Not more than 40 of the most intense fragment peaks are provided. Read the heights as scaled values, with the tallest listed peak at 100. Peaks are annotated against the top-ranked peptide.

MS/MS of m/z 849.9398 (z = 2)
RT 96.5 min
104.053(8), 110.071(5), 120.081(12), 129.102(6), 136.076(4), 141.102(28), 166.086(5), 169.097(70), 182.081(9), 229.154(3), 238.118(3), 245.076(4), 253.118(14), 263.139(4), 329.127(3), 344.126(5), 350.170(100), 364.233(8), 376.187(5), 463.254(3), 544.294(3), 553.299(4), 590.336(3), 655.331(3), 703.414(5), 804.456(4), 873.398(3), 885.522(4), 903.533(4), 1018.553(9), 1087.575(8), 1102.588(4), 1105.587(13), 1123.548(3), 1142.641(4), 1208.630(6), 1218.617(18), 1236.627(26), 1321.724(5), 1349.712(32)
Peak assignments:
y1 +Y	182.081
y2 +A	253.118
y3 +P	350.170
y4 +I	463.254
b3 +ILH	364.233
b6 +PEL	703.414
b7 +T	804.456
b8 +V	903.533
b9 +D	1018.553
b10 +S	1105.587
b10 2+	553.299
b11 +M	1236.627
b12 +I	1349.712
b8-H2O	885.522
b10-H2O	1087.575
b10-H2O 2+	544.294
b11-H2O	1218.617
a11	1208.630
a12	1321.724
internal-PA-CO	141.102
internal-PA	169.097
internal-PELTVD	655.331
immonium M	104.053
immonium H	110.071
immonium Y	136.076
Putative peptide: ILHPELTVDSMIPAY
Reliability: 99%
Modifications: none
Chemical formula: C78H123N17O23S
Error: -2.8 ppm
Share of listed intensity explained: 86%
Protein match: Ganglioside-induced differentiation-associated protein 1 (GDAP1, Q8TB36)

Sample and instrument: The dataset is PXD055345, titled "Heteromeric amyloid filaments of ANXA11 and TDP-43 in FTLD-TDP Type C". Source species: Homo sapiens. Sample details: material: prefrontal cortex, sarkosyl-insoluble filament extract; clinical group: FTLD-TDP type C; extract: sarkosyl-insoluble, chymotrypsin digest; fraction: 1. The protein sample was treated with chymotrypsin for digestion. Tandem mass spectra were obtained on Q Exactive Plus by means of HCD fragmentation.